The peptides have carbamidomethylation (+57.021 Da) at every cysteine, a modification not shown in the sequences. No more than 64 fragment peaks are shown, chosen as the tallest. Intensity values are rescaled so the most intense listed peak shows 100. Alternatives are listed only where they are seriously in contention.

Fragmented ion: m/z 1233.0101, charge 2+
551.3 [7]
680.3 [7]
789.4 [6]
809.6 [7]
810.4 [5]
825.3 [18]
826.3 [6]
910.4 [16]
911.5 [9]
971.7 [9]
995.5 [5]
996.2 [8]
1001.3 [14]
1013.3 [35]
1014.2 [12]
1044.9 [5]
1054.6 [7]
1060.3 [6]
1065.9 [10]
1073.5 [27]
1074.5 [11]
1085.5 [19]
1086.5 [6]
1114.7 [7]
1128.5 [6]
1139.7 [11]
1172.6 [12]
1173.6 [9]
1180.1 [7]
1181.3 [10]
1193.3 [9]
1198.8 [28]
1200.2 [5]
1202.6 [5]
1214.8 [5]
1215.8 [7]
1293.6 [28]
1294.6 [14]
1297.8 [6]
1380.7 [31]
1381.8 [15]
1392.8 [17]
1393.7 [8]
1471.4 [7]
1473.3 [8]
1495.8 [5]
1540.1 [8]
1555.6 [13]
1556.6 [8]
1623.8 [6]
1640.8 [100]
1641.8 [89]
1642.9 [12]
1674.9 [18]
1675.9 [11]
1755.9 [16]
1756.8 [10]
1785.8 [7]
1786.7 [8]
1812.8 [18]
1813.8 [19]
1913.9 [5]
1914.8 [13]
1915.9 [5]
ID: GMFESTGDPYSGYYTEEEFQK [confident, 99%]
Modifications: none; Mass error: +0.1 ppm; Cleavages seen: 12 of 20; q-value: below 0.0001; Neutral mass: 2464.006 Da; Order taken from the database: G1-E4, P9-Y10, G12-Y13, E18-K21
What each peak is:
551.3 y4
680.3 y5
809.6 y6
825.3 b8
826.3 b8 isotope
910.4 y7
911.5 y7 isotope
1001.3 y17^2+
1073.5 y8
1074.5 y8 isotope
1085.5 b10
1086.5 b10 isotope
1172.6 b11
1173.6 b11 isotope
1293.6 y10
1294.6 y10 isotope
1380.7 y11
1381.8 y11 isotope
1392.8 b13
1393.7 b13 isotope
1555.6 b14
1556.6 b14 isotope
1623.8 y13-NH3
1640.8 y13
1641.8 y13 isotope
1755.9 y14
1756.8 y14 isotope
1785.8 b16
1786.7 b16 isotope
1812.8 y15
1813.8 y15 isotope
1913.9 y16
1914.8 b17
1915.9 b17 isotope

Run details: Sample origin: Eubacterium limosum. Protein digestion was performed with trypsin. Measurements were performed with Orbitrap Fusion as the instrument. Fragment masses are of low resolution, good to about 0.5 m/z.